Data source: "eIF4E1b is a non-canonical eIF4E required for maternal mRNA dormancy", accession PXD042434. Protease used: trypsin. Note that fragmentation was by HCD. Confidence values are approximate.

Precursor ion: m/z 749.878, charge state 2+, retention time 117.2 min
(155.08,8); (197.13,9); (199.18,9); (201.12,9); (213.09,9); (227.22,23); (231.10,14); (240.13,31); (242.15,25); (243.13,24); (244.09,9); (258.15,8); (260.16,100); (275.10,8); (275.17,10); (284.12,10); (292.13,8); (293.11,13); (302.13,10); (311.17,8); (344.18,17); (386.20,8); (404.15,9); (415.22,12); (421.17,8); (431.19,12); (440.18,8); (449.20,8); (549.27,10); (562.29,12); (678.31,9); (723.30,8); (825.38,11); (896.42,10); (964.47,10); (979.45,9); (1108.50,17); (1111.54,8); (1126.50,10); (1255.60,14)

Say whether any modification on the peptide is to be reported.
Modifications to report: none.

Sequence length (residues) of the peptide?
Residue count: 13.

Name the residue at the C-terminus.
Glutamine (Q)

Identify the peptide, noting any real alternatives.
GSLQYEFATEILQ
Estimated confidence: 0.99

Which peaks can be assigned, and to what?
201.12 = internal-SL, 213.09 = internal-TE-H2O, 231.10 = internal-TE, 240.13 = b3-H2O, 242.15 = y2-H2O, 243.13 = y2-NH3, 258.15 = b3, 260.16 = y2, 275.10 = internal-YE-H2O, 284.12 = internal-ATE-H2O, 292.13 = internal-QY, 293.11 = internal-YE, 302.13 = internal-ATE, 344.18 = internal-TEI, 386.20 = b4, 415.22 = internal-ATEI, 421.17 = internal-QYE, 440.18 = internal-YEF, 449.20 = internal-EFAT, 549.27 = b5, 678.31 = b6, 825.38 = b7, 896.42 = b8, 979.45 = b9-H2O, 1108.50 = b10-H2O, 1126.50 = b10

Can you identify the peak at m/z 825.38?
m/z 825.38, ion b7, the first 7 residues (GSLQYEF), charge 1+.

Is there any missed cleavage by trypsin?
Count: 0.

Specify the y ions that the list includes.
y2.

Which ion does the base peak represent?
That's y2 at m/z 260.16, in other words the last 2 residues (LQ), charge 1+.